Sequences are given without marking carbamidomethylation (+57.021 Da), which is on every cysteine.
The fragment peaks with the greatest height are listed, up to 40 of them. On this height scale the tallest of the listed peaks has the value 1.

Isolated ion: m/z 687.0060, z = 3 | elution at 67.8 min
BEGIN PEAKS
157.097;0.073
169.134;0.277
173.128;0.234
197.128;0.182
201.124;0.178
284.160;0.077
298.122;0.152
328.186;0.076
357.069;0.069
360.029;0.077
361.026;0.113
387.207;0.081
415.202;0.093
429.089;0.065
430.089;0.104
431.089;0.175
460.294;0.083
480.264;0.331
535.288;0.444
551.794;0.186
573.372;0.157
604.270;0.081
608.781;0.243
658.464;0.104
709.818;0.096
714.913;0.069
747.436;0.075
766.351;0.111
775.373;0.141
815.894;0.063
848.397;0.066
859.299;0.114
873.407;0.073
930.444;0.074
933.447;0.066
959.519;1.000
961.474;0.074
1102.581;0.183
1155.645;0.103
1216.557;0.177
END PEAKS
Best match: SLLDVISDPDAGTPEDKMR (90%)
Modifications: none
Elemental formula: C86H143N23O33S
Mass error: +1.1 ppm
Intensity explained: 24%
Bond coverage: 8 of 18
Protein match: Sec1 family domain-containing protein 1 (Scfd1, Q8BRF7)
Protein positions: 434-452
Organism: Mus musculus
Measured neutral mass: 2057.996 Da
Order not fixed by the main ion series: S1-L2, S7-D8, P9-A11, G12-T13, P14-R19
What each peak is: a2 at 173.128; b2 at 201.124; internal-LDV at 328.186; y11++ at 608.781; y13++ at 709.818; y14++ at 766.351; y6 at 775.373; y15++ at 815.894; y16++ at 873.407; y8 at 933.447; y11 at 1216.557
Likely also present: MSPVPDLVPGSFK, 2+, precursor 687.36. Ions: b4 at 415.202; y5 at 535.288; y7 at 747.436; y9 at 959.519; y11 at 1155.645

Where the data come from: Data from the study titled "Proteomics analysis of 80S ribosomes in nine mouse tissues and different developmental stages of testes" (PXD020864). Source species: Mus musculus. Recorded for this sample: material: liver; time: adult; extract: 80S ribosome (monosome) proteins. Peptides were produced with trypsin as the protease. Tandem mass spectra were obtained on Orbitrap Fusion Lumos by means of HCD fragmentation.